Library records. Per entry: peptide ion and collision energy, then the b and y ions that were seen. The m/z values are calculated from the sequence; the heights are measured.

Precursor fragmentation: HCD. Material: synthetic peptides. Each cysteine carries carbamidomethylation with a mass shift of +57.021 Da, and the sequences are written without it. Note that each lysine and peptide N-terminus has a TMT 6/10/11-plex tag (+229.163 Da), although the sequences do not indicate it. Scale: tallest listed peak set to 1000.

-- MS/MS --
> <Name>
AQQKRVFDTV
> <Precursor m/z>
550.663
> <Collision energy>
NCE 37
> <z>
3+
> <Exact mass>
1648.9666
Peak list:
- 118.086 = 429 <y(1)>
- 219.134 = 571 <y(2)>
- 301.207 = 571 <b(1)>
- 429.266 = 571 <b(2)>
- 457.795 = 1000 <b(4)++>
- 557.324 = 143 <b(3)>
- 611.361 = 286 <y(8)++>
- 675.391 = 714 <y(9)++>
- 716.427 = 429 <b(8)++>
- 736.399 = 143 <y(6)>

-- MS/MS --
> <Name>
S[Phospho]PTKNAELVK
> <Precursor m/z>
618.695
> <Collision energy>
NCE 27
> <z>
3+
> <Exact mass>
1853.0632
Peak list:
- 376.276 = 110 <y(1)>
- 397.169 = 570 <b(1)>
- 475.344 = 80 <y(2)>
- 476.767 = 100 <b(4)++>
- 533.789 = 130 <b(5)++>
- 569.307 = 200 <b(6)++>
- 588.428 = 100 <y(3)>
- 630.408 = 70 <y(7)++>
- 633.828 = 190 <b(7)++>
- 690.370 = 90 <b(8)++>
- 717.471 = 60 <y(4)>
- 729.458 = 1000 <y(9)++>
- 739.905 = 70 <b(9)++>
- 788.508 = 70 <y(5)>
- 902.551 = 50 <y(6)>

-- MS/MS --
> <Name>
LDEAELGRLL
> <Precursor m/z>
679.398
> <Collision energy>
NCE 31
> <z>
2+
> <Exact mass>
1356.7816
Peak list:
- 132.102 = 69 <y(1)>
- 245.186 = 172 <y(2)>
- 343.254 = 310 <b(1)>
- 458.281 = 621 <b(2)>
- 557.309 = 1000 <b(8)++>
- 571.393 = 448 <y(5)>
- 587.324 = 310 <b(3)>
- 613.851 = 345 <b(9)++>
- 658.361 = 276 <b(4)>
- 700.435 = 34 <y(6)>
- 771.472 = 310 <y(7)>
- 787.404 = 759 <b(5)>
- 900.515 = 759 <y(8)>
- 957.509 = 103 <b(7)>
- 1015.542 = 310 <y(9)>